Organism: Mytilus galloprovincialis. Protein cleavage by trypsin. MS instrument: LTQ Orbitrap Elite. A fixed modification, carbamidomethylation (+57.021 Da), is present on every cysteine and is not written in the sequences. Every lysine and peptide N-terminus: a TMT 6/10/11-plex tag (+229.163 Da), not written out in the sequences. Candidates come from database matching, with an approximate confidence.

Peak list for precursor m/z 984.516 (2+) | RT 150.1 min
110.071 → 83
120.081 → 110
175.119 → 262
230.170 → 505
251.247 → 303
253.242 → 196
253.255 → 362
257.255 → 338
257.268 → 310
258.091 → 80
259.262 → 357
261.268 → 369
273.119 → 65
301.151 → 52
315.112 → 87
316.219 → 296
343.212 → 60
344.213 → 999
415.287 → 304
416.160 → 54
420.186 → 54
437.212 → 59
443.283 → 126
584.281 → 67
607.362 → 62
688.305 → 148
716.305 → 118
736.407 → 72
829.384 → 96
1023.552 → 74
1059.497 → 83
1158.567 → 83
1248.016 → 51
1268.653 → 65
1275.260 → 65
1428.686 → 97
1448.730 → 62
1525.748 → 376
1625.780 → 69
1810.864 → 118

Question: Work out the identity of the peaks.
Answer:
- 175.12: y1 +R
- 437.21: y3 +FD
- 584.28: y4 +F
- 1023.55: y9
- 1268.65: y12 +GTS
- 1428.69: y13 +C
- 1525.75: y14 +P
- 344.21: b1 +N
- 443.28: b2 +V
- 1059.50: b9
- 1158.57: b10 +V
- 273.12: y2-NH3
- 420.19: y3-NH3
- 316.22: a1
- 415.29: a2
- 258.09: internal-PC
- 301.15: internal-SGGV
- 315.11: internal-PCG
- 416.16: internal-PCGT
- 120.08: immonium F
- 230.17: whole tag

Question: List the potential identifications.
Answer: NVPCGTSGGVIIFFDR
Confidence: very high

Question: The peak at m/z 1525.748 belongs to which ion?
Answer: That peak, m/z 1525.748, is y14: the last 14 residues (PCGTSGGVIIFFDR), charge 1+.